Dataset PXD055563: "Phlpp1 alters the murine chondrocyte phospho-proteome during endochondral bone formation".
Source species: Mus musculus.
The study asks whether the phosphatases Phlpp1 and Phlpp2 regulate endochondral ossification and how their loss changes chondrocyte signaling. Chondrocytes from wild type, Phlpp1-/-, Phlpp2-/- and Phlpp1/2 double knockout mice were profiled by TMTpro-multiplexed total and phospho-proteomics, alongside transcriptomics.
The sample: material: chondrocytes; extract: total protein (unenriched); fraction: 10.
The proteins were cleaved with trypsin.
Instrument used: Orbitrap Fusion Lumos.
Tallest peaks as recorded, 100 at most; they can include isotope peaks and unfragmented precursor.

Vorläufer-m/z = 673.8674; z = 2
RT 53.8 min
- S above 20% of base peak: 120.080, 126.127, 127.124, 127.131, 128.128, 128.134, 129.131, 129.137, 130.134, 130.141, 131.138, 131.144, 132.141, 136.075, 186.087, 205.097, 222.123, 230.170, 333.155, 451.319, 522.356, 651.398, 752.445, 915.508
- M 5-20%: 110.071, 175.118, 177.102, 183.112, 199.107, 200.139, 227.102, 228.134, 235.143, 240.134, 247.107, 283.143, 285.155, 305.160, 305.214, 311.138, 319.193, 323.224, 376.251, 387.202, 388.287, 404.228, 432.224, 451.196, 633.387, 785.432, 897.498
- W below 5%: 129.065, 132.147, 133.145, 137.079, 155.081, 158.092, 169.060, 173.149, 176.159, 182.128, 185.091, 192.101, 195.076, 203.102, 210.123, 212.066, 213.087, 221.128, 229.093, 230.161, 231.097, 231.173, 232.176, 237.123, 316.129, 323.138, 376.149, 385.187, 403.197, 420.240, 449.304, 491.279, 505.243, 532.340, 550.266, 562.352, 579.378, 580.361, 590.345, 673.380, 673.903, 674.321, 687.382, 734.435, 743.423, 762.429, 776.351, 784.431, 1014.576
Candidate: FGQVYTEAK(+304.21) [99%]
Elemental formula: C56[13C]7H96N12[15N]2O18; Bond coverage: 7 of 8; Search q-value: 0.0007; Protein match: Dolichyl-diphosphooligosaccharide--protein glycosyltransferase subunit STT3A (Stt3a, P46978); Protein positions: 647-655; Precursor neutral mass: 1345.720 Da
Fragment matches: 120.080 (imm. F), 126.127 (reporter), 127.124 (reporter), 127.131 (reporter), 128.128 (reporter), 128.134 (reporter), 129.131 (reporter), 129.137 (reporter), 130.134 (reporter), 130.141 (reporter), 131.138 (reporter), 131.144 (reporter), 132.141 (reporter), 132.147 (reporter), 133.145 (reporter), 136.075 (imm. Y), 137.079 (imm. Y iso1), 158.092 (int GQ-CO), 177.102 (a2), 186.087 (int GQ), 200.139 (int QV-CO), 203.102 (int TE-CO), 205.097 (b2), 213.087 (int TE-H2O), 228.134 (int QV), 231.097 (int TE), 285.155 (int GQV), 305.160 (a3), 305.214 (intact tag), 316.129 (b3-NH3), 333.155 (b3), 404.228 (a4), 432.224 (b4), 451.319 (y1), 522.356 (y2), 633.387 (y3-H2O), 651.398 (y3), 734.435 (y4-H2O), 752.445 (y4), 897.498 (y5-H2O), 915.508 (y5), 1014.576 (y6)